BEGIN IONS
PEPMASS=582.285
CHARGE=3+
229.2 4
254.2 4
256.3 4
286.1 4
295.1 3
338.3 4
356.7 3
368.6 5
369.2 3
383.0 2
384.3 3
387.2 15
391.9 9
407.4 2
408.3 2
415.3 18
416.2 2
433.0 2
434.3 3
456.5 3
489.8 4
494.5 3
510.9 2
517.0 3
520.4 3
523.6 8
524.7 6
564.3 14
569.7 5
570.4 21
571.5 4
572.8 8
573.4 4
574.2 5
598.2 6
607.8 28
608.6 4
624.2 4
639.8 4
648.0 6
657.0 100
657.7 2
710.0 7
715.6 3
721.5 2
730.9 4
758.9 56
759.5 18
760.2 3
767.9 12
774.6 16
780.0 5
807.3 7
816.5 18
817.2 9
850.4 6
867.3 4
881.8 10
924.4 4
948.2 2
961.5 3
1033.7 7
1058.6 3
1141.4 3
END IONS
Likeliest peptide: IDGFVRPFTES[+79.9663]QLR, 75%; alternatively IDGFVRPFT[+79.9663]ESQLR, 20%
Localization is not certain.
Precursor neutral mass: 1743.833 Da
Fragment ions for the first candidate: 657.0 = y10(2+) | 758.9 = y12(2+) | 607.8 = y9(2+) or y10-98(2+) | 415.3 = b4-18 | 816.5 = y13(2+) | 710.0 = y12-98(2+) | 1033.7 = b9 | 229.2 = b2 | 286.1 = b3

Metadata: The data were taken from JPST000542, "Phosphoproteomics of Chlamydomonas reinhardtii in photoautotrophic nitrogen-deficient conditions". Phosphopeptide-enriched digests of Chlamydomonas cells analysed by LC-MS/MS on an LTQ Orbitrap. The sample: organism: Chlamydomonas reinhardtii; material: cells; genotype: tar1-1 mutant; medium: photoautotrophic, nitrogen-deficient, air with 5% CO2. Proteins were digested with trypsin. Run on LTQ Orbitrap. Fragment masses are of low resolution, good to about 0.5 m/z.